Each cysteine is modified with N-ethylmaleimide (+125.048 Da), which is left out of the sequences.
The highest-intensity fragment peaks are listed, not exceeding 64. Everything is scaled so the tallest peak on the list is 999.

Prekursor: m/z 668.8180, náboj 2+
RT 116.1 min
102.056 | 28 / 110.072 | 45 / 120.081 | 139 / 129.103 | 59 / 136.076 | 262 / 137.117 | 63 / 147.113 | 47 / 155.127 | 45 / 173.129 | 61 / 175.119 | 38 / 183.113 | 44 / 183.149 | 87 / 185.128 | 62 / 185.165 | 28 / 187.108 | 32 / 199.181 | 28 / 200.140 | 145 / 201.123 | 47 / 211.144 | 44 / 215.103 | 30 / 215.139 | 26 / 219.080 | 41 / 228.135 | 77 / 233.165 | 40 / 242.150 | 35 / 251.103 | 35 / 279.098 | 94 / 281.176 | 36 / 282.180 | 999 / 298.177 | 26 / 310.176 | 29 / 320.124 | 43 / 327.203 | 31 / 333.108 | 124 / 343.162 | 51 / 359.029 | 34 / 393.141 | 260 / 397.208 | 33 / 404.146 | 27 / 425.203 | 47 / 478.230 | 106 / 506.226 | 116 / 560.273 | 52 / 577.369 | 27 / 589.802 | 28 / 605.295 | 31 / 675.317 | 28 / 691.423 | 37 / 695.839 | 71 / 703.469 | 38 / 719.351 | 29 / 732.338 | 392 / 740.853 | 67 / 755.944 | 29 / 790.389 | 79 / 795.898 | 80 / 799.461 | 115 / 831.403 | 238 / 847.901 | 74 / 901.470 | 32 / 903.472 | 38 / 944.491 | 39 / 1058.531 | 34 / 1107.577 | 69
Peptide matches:
* YDNLVGMFDPR[Label:13C(6)15N(4)] 99%
Chemical formula: C53[13C]6H87N11[15N]4O18S
Calculated mass: 1335.6157 Da
Cleavages seen: 8 of 10
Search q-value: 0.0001
Taxon: Drosophila melanogaster
Neutral mass: 1335.621 Da
Explained peaks: immonium F at 120.081, immonium Y at 136.076, y1 at 185.128, internal NL-CO at 200.140, internal NL at 228.135, a2 at 251.103, b2 at 279.098, y2 at 282.180, internal NLV at 327.203, internal DNL at 343.162, b3 at 393.141, y3 at 397.208, a4 at 478.230, b4 at 506.226, b5 at 605.295, y5 at 675.317, y6 at 732.338, y7 at 831.403, y8 at 944.491, y9 at 1058.531

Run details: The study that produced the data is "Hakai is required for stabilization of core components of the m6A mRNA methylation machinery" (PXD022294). The biological material was derived from Drosophila melanogaster. Conditions of this sample: strain: S2R+; material: cells; silac mix: Hakai knockdown (heavy) vs lacZ control knockdown (light), forward. For digestion, trypsin was used. Precursors were fragmented using HCD; instrument: Q Exactive Plus.